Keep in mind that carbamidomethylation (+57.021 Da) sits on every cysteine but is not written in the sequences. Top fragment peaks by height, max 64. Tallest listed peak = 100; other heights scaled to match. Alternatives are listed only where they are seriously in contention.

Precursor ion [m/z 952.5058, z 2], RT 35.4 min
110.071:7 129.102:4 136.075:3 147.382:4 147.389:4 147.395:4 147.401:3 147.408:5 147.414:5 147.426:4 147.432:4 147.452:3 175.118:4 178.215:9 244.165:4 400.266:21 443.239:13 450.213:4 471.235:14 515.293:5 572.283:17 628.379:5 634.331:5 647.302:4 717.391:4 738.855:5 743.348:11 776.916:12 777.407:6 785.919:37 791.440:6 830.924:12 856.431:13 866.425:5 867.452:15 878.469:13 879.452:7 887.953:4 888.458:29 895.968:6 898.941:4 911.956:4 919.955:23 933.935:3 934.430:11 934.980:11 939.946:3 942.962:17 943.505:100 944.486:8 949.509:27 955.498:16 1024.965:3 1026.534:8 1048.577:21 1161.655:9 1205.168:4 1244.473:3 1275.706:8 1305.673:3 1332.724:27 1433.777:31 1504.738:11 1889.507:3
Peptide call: LGYHTGNLVASYLDRPK
Confidence in the match: 99%
Measured neutral mass: 1902.997 Da
Interpreted peaks:
110.071 → imm(H)
129.102 → y1-H2O
136.075 → imm(Y)
244.165 → y2
400.266 → y3
443.239 → a4
471.235 → b4
515.293 → y4
572.283 → b5
628.379 → y5
717.391 → y13++
743.348 → b7
776.916 → y14-H2O++
777.407 → y14-NH3++
785.919 → y14++
791.440 → y6
830.924 → b15++
856.431 → b8
867.452 → y15++
878.469 → y7
879.452 → b16++
895.968 → y16++
943.505 → parent-H2O++
949.509 → y8
955.498 → b9
1026.534 → b10
1048.577 → y9
1161.655 → y10
1275.706 → y11
1332.724 → y12
1433.777 → y13
1504.738 → b14

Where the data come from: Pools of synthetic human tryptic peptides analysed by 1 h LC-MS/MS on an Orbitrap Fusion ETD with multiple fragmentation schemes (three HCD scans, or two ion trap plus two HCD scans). Experimental condition: run type: standard. The fragments were produced by HCD. Material: synthetic peptides.